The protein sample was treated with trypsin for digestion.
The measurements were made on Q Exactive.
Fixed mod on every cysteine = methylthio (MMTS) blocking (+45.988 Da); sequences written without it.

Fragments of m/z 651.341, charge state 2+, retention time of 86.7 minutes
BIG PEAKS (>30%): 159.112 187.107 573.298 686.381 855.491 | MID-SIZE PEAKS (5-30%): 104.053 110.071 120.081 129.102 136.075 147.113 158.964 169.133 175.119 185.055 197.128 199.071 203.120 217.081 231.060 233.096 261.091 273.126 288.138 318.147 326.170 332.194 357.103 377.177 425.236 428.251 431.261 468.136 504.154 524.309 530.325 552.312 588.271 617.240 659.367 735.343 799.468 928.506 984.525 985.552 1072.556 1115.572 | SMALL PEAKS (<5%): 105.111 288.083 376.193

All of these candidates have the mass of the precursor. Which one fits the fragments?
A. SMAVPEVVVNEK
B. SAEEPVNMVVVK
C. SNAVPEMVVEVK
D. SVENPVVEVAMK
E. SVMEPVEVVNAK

Candidate E: SVMEPVEVVNAK. Matched b and y ions: 1 for A, 1 for B, 1 for C, 3 for D and 11 for E.

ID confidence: 0.99
Annotation:
104.053 Imm-M
129.102 y_1-H2O+
147.113 y_1+
159.112 a_2+
169.133 PV-CO internal
187.107 b_2+
197.128 PV internal
233.096 ME-CO internal
261.091 ME internal
318.147 b_3+
326.170 EPV internal
332.194 y_3+
425.236 PVEV internal
428.251 y_8++
431.261 y_4+
524.309 PVEVV internal
530.325 y_5+
659.367 y_6+
855.491 y_8+
984.525 y_9+
1115.572 y_10+
Probable co-eluting peptide: DDGSELLPVSDR (2+), giving y_1+ 175.119, b_2+ 231.060, b_3+ 288.083, y_3+ 377.177, b_5+ 504.154, y_5+ 573.298, b_6+ 617.240, y_6+ 686.381, y_7+ 799.468, y_8+ 928.506, y_10+ 1072.556